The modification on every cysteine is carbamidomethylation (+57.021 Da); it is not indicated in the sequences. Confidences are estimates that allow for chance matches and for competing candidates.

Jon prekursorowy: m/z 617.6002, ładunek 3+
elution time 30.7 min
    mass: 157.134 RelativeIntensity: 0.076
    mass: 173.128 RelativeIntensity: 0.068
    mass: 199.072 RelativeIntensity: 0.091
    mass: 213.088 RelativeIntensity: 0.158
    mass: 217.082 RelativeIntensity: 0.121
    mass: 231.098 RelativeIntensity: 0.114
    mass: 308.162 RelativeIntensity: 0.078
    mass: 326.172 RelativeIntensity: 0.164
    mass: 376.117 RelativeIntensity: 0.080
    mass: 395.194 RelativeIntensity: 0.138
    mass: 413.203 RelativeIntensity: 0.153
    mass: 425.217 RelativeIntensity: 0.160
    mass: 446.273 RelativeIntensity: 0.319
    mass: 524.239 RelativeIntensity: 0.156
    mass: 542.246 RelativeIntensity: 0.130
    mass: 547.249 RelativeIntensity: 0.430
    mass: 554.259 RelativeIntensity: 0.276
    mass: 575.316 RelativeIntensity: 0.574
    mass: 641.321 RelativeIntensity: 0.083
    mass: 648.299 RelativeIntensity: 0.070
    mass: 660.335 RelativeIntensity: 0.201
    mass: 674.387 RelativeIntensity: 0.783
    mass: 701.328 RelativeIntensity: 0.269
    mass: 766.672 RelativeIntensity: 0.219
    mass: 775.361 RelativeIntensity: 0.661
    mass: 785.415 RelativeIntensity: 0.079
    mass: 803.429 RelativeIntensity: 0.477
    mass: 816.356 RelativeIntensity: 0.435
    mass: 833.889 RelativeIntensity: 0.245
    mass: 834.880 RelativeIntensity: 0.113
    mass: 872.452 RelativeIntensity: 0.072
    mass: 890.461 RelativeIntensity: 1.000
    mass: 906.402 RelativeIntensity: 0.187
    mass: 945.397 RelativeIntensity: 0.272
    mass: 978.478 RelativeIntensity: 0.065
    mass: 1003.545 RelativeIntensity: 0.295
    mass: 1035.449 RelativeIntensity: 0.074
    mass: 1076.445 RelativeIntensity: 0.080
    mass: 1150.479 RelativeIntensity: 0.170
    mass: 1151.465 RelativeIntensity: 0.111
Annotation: 425.217 y3; 554.259 y4; 701.328 y5; 816.356 y6; 945.397 y7; 1076.445 y8; 547.249 b5; 660.335 b6; 775.361 b7; 906.402 b8; 1035.449 b9; 1150.479 b10; 376.117 int DME
Proposed sequence: RSSSEIDMEDFEYSR, probability 99%
Modified residues: none | Calculated mass: 1849.7789 Da | Explained intensity: 36% | Backbone bonds with an ion: 8 of 14 | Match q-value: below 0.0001 | Protein: ATP-dependent zinc metalloprotease FtsH (ftsH1, A0A0D8FZ00) | Residues: 419-433 | Precursor neutral mass: 1849.779 Da | Stretches of unproven order: R1-E5, Y13-R15
Probably mixed in: ETLSEVEGTLR/2 at m/z 617.32, with 231.098 b2; 446.273 y4; 575.316 y5; 674.387 y6; 803.429 y7; 890.461 y8; 1003.545 y9

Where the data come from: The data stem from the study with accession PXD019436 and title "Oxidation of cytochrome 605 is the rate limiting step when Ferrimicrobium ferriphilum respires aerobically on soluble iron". Organism(s): Ferrimicrobium acidiphilum DSM 19497. Recorded for this sample: strain: DSM 19497; material: cells. Proteins were cut into peptides with trypsin. Spectra were recorded on Orbitrap Fusion using HCD fragmentation.